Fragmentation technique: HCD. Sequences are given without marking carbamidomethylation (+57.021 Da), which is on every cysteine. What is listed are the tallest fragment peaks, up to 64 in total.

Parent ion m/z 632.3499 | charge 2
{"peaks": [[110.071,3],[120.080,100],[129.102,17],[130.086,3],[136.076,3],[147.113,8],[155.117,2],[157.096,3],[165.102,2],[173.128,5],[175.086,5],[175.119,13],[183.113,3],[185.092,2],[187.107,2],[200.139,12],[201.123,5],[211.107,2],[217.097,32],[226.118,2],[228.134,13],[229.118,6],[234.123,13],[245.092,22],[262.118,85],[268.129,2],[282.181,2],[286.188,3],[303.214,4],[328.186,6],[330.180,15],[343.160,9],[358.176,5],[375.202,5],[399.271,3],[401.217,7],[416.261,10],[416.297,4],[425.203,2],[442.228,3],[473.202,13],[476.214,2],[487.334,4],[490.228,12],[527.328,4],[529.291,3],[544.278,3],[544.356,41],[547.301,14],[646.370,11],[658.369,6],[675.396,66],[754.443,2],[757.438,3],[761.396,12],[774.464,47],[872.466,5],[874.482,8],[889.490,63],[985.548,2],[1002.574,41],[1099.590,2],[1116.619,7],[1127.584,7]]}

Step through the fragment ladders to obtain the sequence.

Precursor (2+) at m/z 632.3499: neutral mass 1262.685 Da.

y series from the C-terminal end, starting value H2O + H+ (19.018):
y1 147.113: +128.095 = K
y2 303.214: +156.101 = R
y3 416.297: +113.083 = L/I
y4 487.334: +71.037 = A
y5 544.356: +57.022 = G
y6 675.396: +131.040 = M
y7 774.464: +99.068 = V
y8 889.490: +115.026 = D
y9 1002.574: +113.084 = L/I
y10 1116.619: +114.045 = N
Delta mass, final y ion to intact peptide (MH+): 147.07 = F

Series: b; read from: N-terminus; start: a proton (1.007):
b2 262.118: +261.111 = maybe F + N; order not shown
b3 375.202: +113.084 = L/I
b4 490.228: +115.026 = D

Match: FNLDVMGALRK, calculated mass 1262.681 Da. The steps do not tell L from I, so the letters chosen there are not shown by the ladders.

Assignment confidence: firm, 99%
Assigned peaks: 120.080: immonium F, 262.118: b2, 675.396: y6, 889.490: y8, 774.464: y7, 1002.574: y9, 544.356: y5, 245.092: b2-NH3, 129.102: y1-H2O, 234.123: a2, 228.134: internal NL, 473.202: b4-NH3, 490.228: b4, 200.139: internal NL-CO, 343.160: internal NLD, 147.113: y1, 1116.619: y10, 328.186: internal LDV, 658.369: y6-NH3, 229.118: internal LD, 375.202: b3, 201.123: internal LD-CO, 872.466: y8-NH3, 358.176: b3-NH3, 303.214: y2, 527.328: y5-NH3, 487.334: y4, 416.297: y3, 757.438: y7-NH3, 130.086: y1-NH3, 286.188: y2-NH3, 442.228: internal NLDV, 399.271: y3-NH3, 985.548: y9-NH3